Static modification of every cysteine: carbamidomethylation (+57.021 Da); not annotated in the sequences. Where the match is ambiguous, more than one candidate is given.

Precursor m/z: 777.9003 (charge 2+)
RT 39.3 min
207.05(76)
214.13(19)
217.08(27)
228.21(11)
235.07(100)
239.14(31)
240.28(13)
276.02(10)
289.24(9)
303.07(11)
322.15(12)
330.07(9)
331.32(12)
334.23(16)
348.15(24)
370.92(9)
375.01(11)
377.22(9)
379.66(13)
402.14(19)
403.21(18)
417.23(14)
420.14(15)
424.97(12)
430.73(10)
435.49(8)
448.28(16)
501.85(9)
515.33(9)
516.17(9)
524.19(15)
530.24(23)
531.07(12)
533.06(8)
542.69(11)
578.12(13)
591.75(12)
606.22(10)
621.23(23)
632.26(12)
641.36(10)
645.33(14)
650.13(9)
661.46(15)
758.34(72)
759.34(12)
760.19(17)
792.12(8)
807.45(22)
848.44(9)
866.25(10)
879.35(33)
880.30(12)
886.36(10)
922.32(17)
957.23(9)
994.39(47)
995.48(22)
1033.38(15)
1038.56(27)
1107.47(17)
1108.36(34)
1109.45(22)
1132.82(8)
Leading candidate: AYVNIDSFDINRK
Confidence in the match: 99%
Mods: none
Theoretical neutral mass: 1553.7838 Da
Precursor error: +1.4 ppm
Protein's organism: Bacillus subtilis
Measured neutral mass: 1553.786 Da
Stretches of unproven order: A1-Y2, S7-F8, R12-K13
Peak labels:
m/z 303.07: y2
m/z 417.23: y3
m/z 530.24: y4
m/z 645.33: y5
m/z 879.35: y7
m/z 994.39: y8
m/z 1107.47: y9
m/z 235.07: b2
m/z 334.23: b3
m/z 448.28: b4
m/z 217.08: b2-18
m/z 207.05: a2
m/z 420.14: a4
m/z 880.30: y7 13C
m/z 995.48: y8 13C

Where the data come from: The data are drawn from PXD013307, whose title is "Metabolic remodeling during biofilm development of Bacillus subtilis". Source organism: Bacillus subtilis subsp. subtilis NCIB 3610 = ATCC 6051 = DSM 10. Protease for the digest: trypsin. How were the ions fragmented? By HCD. Fragment tolerance: 0.5 m/z.